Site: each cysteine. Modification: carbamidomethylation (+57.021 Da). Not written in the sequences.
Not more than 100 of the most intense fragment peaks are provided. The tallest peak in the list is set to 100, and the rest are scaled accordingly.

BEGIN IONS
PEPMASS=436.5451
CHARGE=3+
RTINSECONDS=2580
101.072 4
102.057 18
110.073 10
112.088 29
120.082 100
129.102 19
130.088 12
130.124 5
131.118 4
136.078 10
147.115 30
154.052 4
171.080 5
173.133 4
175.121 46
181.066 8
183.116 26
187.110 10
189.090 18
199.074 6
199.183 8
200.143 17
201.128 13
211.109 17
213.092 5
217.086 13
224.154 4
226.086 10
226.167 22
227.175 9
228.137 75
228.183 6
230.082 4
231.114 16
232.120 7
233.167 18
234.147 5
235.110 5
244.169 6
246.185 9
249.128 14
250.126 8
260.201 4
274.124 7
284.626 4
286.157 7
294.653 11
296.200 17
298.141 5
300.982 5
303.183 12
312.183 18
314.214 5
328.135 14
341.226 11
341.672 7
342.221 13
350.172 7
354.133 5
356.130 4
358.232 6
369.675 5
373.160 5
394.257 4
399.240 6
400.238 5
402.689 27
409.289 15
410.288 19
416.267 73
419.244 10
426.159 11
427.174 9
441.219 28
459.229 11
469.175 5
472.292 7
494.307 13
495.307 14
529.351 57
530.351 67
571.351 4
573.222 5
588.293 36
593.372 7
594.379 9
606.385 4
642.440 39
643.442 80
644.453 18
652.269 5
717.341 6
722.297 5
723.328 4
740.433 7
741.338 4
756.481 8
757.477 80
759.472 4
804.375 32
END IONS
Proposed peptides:
1) ENFISEFEHR | 0.99
Chemical formula: C58H82N16O19
Precursor mass error: +14.7 ppm
Matched intensity: 25%
Bonds covered: 7 of 9
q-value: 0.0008
Protein match: 26S proteasome non-ATPase regulatory subunit 13 (PSMD13, Q9UNM6)
Position in protein: 61-70
Protein's organism: Homo sapiens
Neutral mass: 1306.613 Da
Peak identities:
immonium F: 120.08
y(1): 175.12
y(4): 588.29
y(6): 804.38
immonium R-NH3: 112.09
y(3): 441.22
y(6)++: 402.69
a(1): 102.06
y(2): 312.18
y(7)++: 459.23
y(4)++: 294.65
immonium H: 110.07
b(2)-H2O: 226.09
y(5)-H2O++: 350.17
y(5): 717.34
b(3)-H2O: 373.16

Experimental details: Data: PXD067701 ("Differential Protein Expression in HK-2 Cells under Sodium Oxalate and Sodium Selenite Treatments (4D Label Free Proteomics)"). Material from Homo sapiens was analysed. Enzymatic digestion was performed using trypsin. Spectra from Q Exactive, fragmentation method HCD.